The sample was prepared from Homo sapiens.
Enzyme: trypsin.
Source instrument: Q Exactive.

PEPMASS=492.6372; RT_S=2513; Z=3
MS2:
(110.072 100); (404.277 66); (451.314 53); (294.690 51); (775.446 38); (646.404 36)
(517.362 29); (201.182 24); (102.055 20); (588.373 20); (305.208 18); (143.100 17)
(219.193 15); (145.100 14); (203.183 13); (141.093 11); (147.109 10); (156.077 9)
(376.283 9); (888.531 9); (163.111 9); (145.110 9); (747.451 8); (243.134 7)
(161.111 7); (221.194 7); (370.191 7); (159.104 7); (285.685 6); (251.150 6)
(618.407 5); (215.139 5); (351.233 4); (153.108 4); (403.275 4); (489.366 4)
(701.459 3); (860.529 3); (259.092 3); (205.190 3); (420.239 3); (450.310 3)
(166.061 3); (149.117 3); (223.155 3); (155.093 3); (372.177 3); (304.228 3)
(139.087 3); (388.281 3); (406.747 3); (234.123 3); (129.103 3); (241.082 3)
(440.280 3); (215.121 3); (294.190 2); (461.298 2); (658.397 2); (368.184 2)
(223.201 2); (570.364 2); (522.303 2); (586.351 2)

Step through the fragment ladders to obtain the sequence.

Precursor (3+) at m/z 492.6372: neutral mass 1474.890 Da.

y ions read from the C-terminal end; the starting point is water plus a proton (19.018):
y1 451.314: +432.296 = K(+304.21)
y2 588.373: +137.059 = H
y3 701.459: +113.086 = L/I
From the final y ion to the whole peptide (MH+): 774.44 = a stretch that the mass alone does not identify

The b series is read from the N-terminus and starts from a proton (1.007):
b1 404.277: +403.270 = V with the terminal +304.21
b2 517.362: +113.085 = L/I
b3 646.404: +129.042 = E
b4 775.446: +129.042 = E
b5 888.531: +113.085 = L/I
From the last b ion up to MH+ less water: 569.36 = a gap consistent with H + K(+304.21)

The peptide assignment is [+304.2054]-VLEELHK[+304.2054], for which the calculated mass is 1474.897 Da. Telling L from I takes more than these masses.

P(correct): 0.99
Labelled peaks:
mz,ion
110.072,immonium H
404.277,b_1
451.314,y_1
294.690,y_2^2
775.446,b_4
646.404,b_3
517.362,b_2
102.055,immonium E
588.373,y_2
305.208,cleaved tag
376.283,a_1
888.531,b_5
747.451,a_4
243.134,internal-LE
251.150,internal-LH
618.407,a_3
215.139,internal-LE-CO
351.233,y_3^2
489.366,a_2
701.459,y_3
860.529,a_5
259.092,internal-EE
223.155,internal-LH-CO
372.177,internal-LEE
406.747,y_4-H2O^2
241.082,internal-EE-H2O
570.364,y_2-H2O